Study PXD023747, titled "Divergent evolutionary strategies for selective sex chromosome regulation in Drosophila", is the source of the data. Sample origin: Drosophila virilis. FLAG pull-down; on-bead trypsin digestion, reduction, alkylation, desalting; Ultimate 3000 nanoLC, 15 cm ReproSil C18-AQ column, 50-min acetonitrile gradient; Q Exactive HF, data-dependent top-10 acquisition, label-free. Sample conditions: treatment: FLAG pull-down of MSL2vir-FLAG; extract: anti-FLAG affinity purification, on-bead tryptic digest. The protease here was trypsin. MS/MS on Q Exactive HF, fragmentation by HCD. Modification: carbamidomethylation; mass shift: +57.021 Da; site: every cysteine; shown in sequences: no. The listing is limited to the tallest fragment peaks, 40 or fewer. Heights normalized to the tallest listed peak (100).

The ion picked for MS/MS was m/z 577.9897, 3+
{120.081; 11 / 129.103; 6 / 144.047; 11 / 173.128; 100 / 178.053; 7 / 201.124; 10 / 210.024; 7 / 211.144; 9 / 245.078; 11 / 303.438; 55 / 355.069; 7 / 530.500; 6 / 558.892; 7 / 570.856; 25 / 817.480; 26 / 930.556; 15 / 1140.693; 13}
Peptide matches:
1) SLEDFPLLVDKLSQK (90%)
Modifications: none | Elemental formula: C79H130N18O25 | Monoisotopic mass: 1730.9455 Da | Precursor error: +1.0 ppm | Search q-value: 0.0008 | Order not fixed by the main ion series: S1-L2, E3-F5, P6-L7, V9-K15
Fragment annotation: {"y7": 817.480, "y8": 930.556, "y10": 1140.693, "y10++": 570.856, "b2": 201.124, "y1-H2O": 129.103, "a2": 173.128, "int. PL": 211.144, "int. ED": 245.078, "Imm-F": 120.081}